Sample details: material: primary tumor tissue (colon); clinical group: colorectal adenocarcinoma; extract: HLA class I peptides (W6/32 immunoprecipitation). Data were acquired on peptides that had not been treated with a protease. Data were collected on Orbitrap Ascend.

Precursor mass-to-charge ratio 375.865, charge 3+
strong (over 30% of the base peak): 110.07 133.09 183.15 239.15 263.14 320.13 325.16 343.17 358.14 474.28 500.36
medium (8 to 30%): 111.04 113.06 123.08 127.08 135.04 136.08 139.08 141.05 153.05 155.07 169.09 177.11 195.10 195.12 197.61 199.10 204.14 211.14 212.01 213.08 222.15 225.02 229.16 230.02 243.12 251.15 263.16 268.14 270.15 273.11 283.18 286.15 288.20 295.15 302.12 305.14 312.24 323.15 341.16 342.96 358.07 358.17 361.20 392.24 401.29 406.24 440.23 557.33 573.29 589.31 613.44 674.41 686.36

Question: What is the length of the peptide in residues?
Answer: 9 residues.

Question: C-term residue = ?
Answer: Leucine or isoleucine (L/I)

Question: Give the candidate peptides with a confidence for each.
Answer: ERGPPDWRL [0.99]

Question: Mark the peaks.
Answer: 288.20 -> y2 +RL; 474.28 -> y3 +W; 589.31 -> y4 +D; 295.15 -> y4^2; 686.36 -> y5 +P; 286.15 -> b2 +ER; 343.17 -> b3 +G; 440.23 -> b4 +P; 268.14 -> b2-H2O; 325.16 -> b3-H2O

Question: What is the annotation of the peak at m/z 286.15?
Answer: That's b2 at m/z 286.15, in other words the first 2 residues (ER), charge 1+.

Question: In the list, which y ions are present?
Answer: y2, y3, y4 and y5.

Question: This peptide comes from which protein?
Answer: Putative RNA-binding protein Luc7-like 1 (LUC7L, Q9NQ29), residues 343 to 351.